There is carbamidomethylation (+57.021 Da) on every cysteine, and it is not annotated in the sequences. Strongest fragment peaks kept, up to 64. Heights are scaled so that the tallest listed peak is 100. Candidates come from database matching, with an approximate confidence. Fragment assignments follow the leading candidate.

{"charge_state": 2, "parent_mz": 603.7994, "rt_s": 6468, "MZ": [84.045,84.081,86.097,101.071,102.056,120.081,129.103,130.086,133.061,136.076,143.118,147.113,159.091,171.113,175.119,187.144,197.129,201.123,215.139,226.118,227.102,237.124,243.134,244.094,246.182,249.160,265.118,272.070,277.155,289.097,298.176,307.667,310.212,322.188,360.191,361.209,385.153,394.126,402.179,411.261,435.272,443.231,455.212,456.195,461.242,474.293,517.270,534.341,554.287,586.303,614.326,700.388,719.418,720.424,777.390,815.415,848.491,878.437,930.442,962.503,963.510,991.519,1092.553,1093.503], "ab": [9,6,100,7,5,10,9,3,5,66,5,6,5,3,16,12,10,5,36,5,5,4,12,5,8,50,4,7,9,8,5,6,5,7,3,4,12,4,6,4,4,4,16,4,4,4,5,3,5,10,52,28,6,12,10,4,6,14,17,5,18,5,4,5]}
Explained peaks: 147.113 = y1, 246.182 = y2, 361.209 = y3, 474.293 = y4, 700.388 = y6, 815.415 = y7, 930.442 = y8, 1093.503 = y9, 277.155 = b2, 129.103 = y1-H2O, 130.086 = y1-NH3, 586.303 = y5-NH3, 249.160 = a2, 227.102 = int(PE), 243.134 = int(EL), 394.126 = int(YDD), 455.212 = int(DPEL), 84.045 = imm E-H2O, 84.081 = imm K-NH3, 86.097 = imm L/I, 102.056 = imm E, 136.076 = imm Y
Plausible peptides:
#1 LYDDPELDVK, probability 0.99
Modified residues: none
Chemical formula: C54H83N11O20
Calculated monoisotopic mass: 1205.5816 Da
Precursor mass error: +2.2 ppm
Matched intensity: 52%
Backbone bonds with an ion: 8 of 9
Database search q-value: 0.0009
Observed mass: 1205.584 Da
Order not fixed by the main ion series: P5-E6
Probably co-isolated: LTITYPPSTGR, 2+, precursor 603.33. Ions: 175.119 = y1, 215.139 = b2, 517.270 = y5, 614.326 = y6, 777.390 = y7, 878.437 = y8, 991.519 = y9

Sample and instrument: Biological source: Phormidium sp. OSCR. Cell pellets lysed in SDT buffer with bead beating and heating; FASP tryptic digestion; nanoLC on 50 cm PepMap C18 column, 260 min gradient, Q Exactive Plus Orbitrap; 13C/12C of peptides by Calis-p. Sample details: material: cell pellet; treatment: 13C-bicarbonate (2% 13C); setting: stirred photobioreactor, 16:8 h light:dark. Digestion protease: trypsin. Spectra were acquired by HCD fragmentation.